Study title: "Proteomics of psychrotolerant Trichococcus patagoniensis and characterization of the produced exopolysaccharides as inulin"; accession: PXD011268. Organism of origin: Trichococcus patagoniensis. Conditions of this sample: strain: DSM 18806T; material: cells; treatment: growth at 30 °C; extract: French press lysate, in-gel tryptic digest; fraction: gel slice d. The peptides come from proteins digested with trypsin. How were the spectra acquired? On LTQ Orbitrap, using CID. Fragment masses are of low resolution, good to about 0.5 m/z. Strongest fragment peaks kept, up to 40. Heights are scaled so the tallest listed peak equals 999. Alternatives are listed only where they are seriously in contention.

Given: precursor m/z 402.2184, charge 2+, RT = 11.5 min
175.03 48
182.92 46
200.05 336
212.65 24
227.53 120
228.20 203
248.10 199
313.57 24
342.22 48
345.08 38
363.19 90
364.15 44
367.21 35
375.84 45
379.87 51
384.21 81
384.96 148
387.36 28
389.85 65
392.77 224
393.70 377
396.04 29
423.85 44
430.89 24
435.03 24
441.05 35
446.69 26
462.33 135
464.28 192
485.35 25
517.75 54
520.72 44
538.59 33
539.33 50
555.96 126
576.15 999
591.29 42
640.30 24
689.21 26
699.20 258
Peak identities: 248.10 [y2 +TK], 363.19 [y3 +D], 462.33 [y4 +V], 576.15 [y5 +N], 228.20 [b2 +NL], 342.22 [b3 +N], 539.33 [b5-17], 640.30 [b6-17], 200.05 [a2], 393.70 [precursor-18^2+]
Match: NLNVDTK
How sure: very strong, 98%
PTMs: none
Theoretical neutral mass: 802.4185 Da
Intensity explained: 55%
Backbone bonds with an ion: 4 of 6
Neutral mass: 802.422 Da